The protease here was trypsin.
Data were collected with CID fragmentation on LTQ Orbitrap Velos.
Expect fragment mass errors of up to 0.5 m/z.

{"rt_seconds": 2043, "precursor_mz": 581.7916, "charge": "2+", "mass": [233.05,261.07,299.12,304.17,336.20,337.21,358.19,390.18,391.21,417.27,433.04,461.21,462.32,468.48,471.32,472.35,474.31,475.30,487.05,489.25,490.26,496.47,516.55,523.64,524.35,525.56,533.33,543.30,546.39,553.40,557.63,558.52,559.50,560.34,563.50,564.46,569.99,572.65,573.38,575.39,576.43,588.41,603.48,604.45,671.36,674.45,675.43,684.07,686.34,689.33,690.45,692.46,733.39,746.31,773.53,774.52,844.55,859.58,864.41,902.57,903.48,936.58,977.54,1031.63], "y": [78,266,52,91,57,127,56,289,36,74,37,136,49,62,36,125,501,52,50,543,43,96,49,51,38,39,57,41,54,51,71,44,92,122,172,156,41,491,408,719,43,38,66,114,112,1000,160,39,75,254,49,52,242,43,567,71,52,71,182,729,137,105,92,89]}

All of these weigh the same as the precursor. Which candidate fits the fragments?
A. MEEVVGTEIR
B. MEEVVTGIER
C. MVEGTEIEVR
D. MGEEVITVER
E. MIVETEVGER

MEEVVTGIER, candidate B.

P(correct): 0.99
What each peak is: 304.17: y2 +ER; 417.27: y3 +I; 474.31: y4 +G; 575.39: y5 +T; 674.45: y6 +V; 773.53: y7 +V; 902.57: y8 +E; 1031.63: y9 +E; 261.07: b2 +ME; 390.18: b3 +E; 489.25: b4 +V; 588.41: b5 +V; 689.33: b6 +T; 746.31: b7 +G; 859.58: b8 +I; 471.32: b4-H2O; 671.36: b6-H2O; 233.05: a2; 461.21: a4; 560.34: a5; 572.65: precursor-H2O 2+; 391.21: b3 iso1; 475.30: y4 iso1; 490.26: b4 iso1; 576.43: y5 iso1; 675.43: y6 iso1; 690.45: b6 iso1; 774.52: y7 iso1; 903.48: y8 iso1